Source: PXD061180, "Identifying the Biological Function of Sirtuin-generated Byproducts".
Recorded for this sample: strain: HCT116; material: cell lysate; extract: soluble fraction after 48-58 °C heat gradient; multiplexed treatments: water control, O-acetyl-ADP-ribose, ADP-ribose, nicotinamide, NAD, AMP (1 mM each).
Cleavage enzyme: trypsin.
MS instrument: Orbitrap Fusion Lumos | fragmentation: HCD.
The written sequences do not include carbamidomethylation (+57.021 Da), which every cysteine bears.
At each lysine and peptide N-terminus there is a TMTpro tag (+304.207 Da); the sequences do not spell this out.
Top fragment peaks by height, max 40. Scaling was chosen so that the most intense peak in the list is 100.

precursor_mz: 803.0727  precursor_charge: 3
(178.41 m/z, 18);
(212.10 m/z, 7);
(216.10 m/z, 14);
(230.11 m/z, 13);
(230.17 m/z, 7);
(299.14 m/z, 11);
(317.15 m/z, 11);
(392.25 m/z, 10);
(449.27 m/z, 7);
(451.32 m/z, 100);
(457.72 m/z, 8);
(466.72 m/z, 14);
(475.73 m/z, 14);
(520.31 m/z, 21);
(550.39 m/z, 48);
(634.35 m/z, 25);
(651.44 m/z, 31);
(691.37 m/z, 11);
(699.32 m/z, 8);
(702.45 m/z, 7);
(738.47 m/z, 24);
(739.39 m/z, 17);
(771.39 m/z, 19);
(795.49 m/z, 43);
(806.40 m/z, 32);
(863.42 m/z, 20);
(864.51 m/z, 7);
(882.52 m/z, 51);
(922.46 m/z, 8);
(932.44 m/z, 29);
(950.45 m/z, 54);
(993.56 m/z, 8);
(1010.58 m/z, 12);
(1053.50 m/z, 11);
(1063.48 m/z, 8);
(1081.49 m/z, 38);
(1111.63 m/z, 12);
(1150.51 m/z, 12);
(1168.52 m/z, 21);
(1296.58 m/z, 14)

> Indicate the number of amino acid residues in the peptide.
It contains 19 residues.

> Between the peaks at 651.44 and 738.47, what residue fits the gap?
The two peaks differ by 87.03; this matches serine (S), residue mass 87.03.

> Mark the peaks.
* 451.32 = y1 +K
* 550.39 = y2 +V
* 651.44 = y3 +T
* 738.47 = y4 +S
* 795.49 = y5 +G
* 882.52 = y6 +S
* 1010.58 = y7 +Q
* 1111.63 = y8 +T
* 392.25 = b1 +S
* 449.27 = b2 +G
* 520.31 = b3 +A
* 634.35 = b4 +N
* 691.37 = b5 +G
* 806.40 = b6 +D
* 863.42 = b7 +G
* 950.45 = b8 +S
* 1081.49 = b9 +M
* 1168.52 = b10 +S
* 1296.58 = b11 +Q
* 864.51 = y6-H2O
* 993.56 = y7-NH3
* 932.44 = b8-H2O
* 1063.48 = b9-H2O
* 1150.51 = b10-H2O
* 922.46 = a8
* 1053.50 = a9
* 212.10 = int(QT-H2O)
* 216.10 = int(SQ)
* 230.11 = int(QT)
* 299.14 = int(SQT-H2O)
* 317.15 = int(SQT)

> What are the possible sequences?
SGANGDGSMSQTQSGSTVK (confident)

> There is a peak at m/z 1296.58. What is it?
m/z 1296.58 is due to b11, that is, the first 11 residues (SGANGDGSMSQ), charge 1+.